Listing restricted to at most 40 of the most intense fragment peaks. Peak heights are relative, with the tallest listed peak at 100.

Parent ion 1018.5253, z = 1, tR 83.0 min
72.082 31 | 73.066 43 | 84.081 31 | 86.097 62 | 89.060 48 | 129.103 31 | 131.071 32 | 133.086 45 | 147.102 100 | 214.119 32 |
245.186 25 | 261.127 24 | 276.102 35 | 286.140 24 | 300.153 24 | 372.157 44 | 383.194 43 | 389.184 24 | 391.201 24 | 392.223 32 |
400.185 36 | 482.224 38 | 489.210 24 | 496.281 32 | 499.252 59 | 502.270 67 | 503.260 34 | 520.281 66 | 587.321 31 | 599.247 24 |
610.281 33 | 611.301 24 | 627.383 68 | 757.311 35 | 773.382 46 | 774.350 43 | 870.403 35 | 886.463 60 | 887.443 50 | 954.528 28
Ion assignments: {"y4-H2O+": 502.270, "y4+": 520.281, "immonium L/I": 86.097, "b5+": 499.252, "b8+": 887.443, "b7+": 774.350, "b5-NH3+": 482.224, "b4+": 400.185, "b8-NH3+": 870.403, "b7-NH3+": 757.311, "y4-NH3+": 503.260, "b6-NH3+": 610.281, "y3+": 392.223, "immonium V": 72.082, "precursor-CH4SO+": 954.528, "y2+": 245.186, "b3+": 286.140, "internal-QM[Oxidation]L": 389.184}
Suggested sequence: GEVNVQM[Oxidation]LI
Estimated probability: 99%
Not ruled out: nothing close
PTMs: oxidation on M7 | Theoretical neutral mass: 1017.5165 Da | Precursor mass error: +1.5 ppm | Bonds covered: 6 of 8 | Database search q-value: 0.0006 | Species: Homo sapiens | Observed mass: 1017.518 Da

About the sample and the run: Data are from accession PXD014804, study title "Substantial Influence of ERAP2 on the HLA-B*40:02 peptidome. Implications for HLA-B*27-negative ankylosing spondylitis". Species of origin: Homo sapiens. Sample conditions: strain: HMy2.C1R transfected with HLA-B*40:02; material: B lymphoblastoid cells; extract: HLA class I-bound peptides (W6/32 immunoaffinity, acid elution). Enzyme field: none; sample not digested. For these measurements the instrument was Q Exactive and fragmentation was done by HCD.